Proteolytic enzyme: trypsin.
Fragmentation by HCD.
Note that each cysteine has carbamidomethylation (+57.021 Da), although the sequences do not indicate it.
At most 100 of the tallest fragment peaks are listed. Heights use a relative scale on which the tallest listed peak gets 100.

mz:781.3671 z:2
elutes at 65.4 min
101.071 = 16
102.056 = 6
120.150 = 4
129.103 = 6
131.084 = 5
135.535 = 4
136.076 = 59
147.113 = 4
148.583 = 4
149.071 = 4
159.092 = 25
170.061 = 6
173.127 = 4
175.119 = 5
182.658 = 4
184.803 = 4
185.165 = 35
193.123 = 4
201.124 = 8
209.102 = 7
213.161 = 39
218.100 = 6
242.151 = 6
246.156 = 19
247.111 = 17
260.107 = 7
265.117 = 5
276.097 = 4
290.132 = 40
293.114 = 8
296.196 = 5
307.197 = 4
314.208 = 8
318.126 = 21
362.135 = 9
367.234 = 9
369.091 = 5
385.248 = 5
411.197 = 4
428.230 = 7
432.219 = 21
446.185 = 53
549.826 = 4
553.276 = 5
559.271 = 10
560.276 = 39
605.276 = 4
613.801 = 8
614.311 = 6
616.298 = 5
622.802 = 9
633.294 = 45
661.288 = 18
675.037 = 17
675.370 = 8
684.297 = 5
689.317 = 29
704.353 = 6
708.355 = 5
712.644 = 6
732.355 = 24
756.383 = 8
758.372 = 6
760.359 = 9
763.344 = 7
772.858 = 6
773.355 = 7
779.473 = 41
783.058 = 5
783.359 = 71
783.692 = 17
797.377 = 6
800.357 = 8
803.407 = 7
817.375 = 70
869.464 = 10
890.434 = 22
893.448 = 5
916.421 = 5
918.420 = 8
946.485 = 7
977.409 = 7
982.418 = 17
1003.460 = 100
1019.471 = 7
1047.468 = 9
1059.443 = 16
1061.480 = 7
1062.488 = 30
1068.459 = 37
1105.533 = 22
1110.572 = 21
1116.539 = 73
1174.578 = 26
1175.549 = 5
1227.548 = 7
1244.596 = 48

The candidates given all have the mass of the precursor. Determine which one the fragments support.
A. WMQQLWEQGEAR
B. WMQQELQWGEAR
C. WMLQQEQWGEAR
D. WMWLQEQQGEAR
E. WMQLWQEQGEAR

The peptide is WMQLWQEQGEAR (E). Number of matched b and y ions: 10 for A, 8 for B, 8 for C, 8 for D and 13 for E.

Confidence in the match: 99%
Interpreted peaks: 175.12 y1 | 246.16 y2 | 432.22 y4 | 560.28 y5 | 689.32 y6 | 817.38 y7 | 1003.46 y8 | 1116.54 y9 | 1244.60 y10 | 622.80 y10^2 | 318.13 b2 | 446.19 b3 | 559.27 b4 | 800.36 y7-NH3 | 613.80 y10-H2O^2 | 290.13 a2 | 772.86 p-NH3^2 | 428.23 internal-QLW | 101.07 imm. Q | 102.06 imm. E | 159.09 imm. W | 773.36 p-NH3^2 iso1